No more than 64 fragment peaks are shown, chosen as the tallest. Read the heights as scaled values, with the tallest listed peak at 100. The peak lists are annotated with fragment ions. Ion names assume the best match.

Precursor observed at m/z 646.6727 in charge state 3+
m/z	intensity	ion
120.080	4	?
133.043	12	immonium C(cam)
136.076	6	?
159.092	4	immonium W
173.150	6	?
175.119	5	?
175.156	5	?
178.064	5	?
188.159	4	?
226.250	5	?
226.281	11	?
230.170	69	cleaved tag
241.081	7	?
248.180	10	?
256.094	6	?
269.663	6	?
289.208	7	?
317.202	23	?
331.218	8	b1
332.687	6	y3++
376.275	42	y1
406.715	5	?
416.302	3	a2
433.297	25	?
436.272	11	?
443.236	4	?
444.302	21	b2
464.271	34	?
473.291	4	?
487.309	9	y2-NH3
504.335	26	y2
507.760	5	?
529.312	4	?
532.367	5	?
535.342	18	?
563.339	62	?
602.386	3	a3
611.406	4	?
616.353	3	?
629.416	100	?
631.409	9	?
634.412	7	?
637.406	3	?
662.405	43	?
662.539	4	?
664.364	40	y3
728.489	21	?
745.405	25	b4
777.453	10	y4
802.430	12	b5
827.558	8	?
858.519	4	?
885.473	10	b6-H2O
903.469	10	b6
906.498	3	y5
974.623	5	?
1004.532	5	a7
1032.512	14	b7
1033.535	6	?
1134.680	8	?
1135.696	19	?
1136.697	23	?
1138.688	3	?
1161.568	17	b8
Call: [+229.1629]-TIWDGTEEIC[+57.0215]QK[+229.1629], 0.99
PTMs: a TMT 6/10/11-plex tag on the N-terminus, carbamidomethylation on C10 and a TMT 6/10/11-plex tag on K12 | Share of listed intensity explained: 39% | Backbone bonds with an ion: 10 of 11 | From protein: Zinc finger MYM-type protein 1 (ZMYM1, Q5SVZ6) | Position in protein: 911-922 | Measured neutral mass: 1936.996 Da

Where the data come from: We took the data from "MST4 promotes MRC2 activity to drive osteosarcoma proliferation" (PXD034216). The specimen is from Homo sapiens. Sample conditions: strain: SaOS-2; material: osteosarcoma cells; tmt mix: MST4 overexpression and empty vector control, three replicates each. The protein sample was treated with trypsin for digestion. Note that the data were acquired on Orbitrap Fusion with HCD fragmentation.